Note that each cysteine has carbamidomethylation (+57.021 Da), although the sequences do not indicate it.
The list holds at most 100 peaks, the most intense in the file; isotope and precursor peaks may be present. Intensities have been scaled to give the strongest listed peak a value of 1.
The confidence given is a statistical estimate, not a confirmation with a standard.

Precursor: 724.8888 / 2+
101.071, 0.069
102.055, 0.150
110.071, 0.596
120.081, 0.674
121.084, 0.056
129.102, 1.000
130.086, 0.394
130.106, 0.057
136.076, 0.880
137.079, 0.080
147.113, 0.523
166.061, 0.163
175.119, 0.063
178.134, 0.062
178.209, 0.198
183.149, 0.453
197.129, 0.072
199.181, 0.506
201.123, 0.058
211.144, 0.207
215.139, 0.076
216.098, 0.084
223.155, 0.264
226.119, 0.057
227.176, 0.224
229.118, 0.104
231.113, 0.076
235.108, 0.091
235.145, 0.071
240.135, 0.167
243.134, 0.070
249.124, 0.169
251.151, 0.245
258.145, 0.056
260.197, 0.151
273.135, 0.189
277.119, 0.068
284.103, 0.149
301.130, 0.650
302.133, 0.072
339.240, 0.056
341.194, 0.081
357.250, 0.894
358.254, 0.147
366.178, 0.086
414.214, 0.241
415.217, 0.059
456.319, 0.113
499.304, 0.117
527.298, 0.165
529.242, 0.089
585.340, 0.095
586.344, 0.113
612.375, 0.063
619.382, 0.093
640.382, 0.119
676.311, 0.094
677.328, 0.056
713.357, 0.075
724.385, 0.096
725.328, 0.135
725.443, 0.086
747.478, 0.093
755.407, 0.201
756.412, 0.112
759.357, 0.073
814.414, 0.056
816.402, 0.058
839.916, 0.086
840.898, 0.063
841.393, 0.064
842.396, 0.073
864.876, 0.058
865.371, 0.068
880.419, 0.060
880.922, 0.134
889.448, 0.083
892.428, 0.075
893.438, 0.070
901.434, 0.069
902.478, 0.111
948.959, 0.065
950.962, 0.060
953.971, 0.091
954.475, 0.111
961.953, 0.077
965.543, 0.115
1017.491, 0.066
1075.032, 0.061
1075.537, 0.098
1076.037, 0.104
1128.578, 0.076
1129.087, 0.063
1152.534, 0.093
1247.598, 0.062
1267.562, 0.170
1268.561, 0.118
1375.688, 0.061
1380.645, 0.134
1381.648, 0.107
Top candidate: unassigned
Observed mass: 1447.763 Da

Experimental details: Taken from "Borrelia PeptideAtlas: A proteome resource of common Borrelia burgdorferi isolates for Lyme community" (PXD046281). The sample derives from Borreliella burgdorferi. Sample details: run type: fraction series; strain: B31-5A4; extract: total proteome, high pH reversed-phase fractionation; fraction: fraction 9.